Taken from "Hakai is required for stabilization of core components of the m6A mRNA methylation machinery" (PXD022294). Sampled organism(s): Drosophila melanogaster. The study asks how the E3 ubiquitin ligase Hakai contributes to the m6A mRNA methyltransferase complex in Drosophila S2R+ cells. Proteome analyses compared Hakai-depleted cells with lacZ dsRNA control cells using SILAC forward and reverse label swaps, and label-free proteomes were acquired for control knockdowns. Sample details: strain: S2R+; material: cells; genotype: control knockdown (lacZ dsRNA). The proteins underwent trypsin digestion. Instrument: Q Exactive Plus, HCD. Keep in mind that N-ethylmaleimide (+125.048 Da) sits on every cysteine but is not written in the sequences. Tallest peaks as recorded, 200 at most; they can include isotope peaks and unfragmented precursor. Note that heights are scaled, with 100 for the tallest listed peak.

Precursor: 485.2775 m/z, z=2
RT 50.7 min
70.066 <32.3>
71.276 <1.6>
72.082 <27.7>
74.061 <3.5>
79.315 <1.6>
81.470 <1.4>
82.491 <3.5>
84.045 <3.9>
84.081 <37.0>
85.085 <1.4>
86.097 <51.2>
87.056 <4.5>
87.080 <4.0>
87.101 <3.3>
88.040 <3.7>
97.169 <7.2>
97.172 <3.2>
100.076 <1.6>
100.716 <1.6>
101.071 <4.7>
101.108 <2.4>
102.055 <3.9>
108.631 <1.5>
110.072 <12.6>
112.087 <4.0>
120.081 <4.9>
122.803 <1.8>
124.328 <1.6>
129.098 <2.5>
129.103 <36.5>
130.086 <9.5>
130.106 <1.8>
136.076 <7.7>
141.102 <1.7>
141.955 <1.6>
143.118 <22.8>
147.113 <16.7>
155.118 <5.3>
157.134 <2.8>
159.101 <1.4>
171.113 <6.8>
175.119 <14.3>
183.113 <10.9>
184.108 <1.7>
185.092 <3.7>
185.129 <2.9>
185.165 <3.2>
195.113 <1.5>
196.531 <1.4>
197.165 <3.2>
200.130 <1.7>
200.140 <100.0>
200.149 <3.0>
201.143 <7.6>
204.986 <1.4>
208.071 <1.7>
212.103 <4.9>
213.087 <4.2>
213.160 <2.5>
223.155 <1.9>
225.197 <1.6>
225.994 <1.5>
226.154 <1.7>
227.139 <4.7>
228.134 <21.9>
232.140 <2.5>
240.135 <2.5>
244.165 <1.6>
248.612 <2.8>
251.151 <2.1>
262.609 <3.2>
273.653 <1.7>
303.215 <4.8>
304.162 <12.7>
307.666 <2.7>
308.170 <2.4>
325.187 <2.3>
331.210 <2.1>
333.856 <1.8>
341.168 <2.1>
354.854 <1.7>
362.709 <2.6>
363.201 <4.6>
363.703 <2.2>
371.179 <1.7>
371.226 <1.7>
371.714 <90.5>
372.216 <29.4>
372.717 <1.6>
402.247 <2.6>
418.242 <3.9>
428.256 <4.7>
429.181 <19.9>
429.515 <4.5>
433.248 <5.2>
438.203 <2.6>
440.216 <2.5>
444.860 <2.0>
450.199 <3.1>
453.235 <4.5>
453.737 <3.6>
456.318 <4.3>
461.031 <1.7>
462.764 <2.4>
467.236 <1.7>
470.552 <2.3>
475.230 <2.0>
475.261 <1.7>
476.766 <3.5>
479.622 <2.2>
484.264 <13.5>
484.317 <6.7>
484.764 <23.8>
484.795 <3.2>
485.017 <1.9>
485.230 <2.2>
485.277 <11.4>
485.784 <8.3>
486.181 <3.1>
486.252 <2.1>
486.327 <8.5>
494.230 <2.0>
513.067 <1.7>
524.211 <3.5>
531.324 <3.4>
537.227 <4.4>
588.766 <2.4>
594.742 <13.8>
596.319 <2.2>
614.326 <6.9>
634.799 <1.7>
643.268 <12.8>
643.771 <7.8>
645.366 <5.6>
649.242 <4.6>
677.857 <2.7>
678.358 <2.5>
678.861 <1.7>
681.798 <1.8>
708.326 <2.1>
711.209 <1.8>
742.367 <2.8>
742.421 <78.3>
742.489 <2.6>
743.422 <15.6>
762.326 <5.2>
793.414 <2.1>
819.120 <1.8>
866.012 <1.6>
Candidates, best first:
#1 NLPNIDRK, probability 0.99
Modified residues: none; Precursor mass error: +0.1 ppm; Share of listed intensity explained: 56%; Source protein: Ubiquitin carboxyl-terminal hydrolase 16/45 (Usp16-45, Q9W4C3); Protein positions: 955-962; Protein's organism: Drosophila melanogaster; Neutral mass: 968.540 Da; Residues the ladder does not order: none
Peak labels: 70.066 = imm. P; 84.081 = imm. K-NH3; 85.085 = imm. K-NH3 isotope; 86.097 = imm. L/I; 87.056 = a1; 87.101 = imm. L/I isotope; 88.040 = imm. D; 101.108 = imm. K; 112.087 = imm. R-NH3; 129.103 = y1-H2O; 130.086 = y1-NH3; 130.106 = y1-H2O isotope; 147.113 = y1; 184.108 = internal PN-CO; 200.140 = a2; 201.143 = a2 isotope; 212.103 = internal PN; 228.134 = b2; 303.215 = y2; 325.187 = b3; 362.709 = y6-H2O^2+; 363.201 = y6-NH3^2+; 363.703 = y6-NH3^2+ isotope; 371.714 = y6^2+; 372.216 = y6^2+ isotope; 372.717 = y6^2+ 2nd isotope; 418.242 = y3; 428.256 = y7^2+; 440.216 = internal PNID; 476.766 = parent-NH3^2+; 485.277 = parent^2+; 531.324 = y4; 596.319 = internal PNIDR; 645.366 = y5; 742.421 = y6; 743.422 = y6 isotope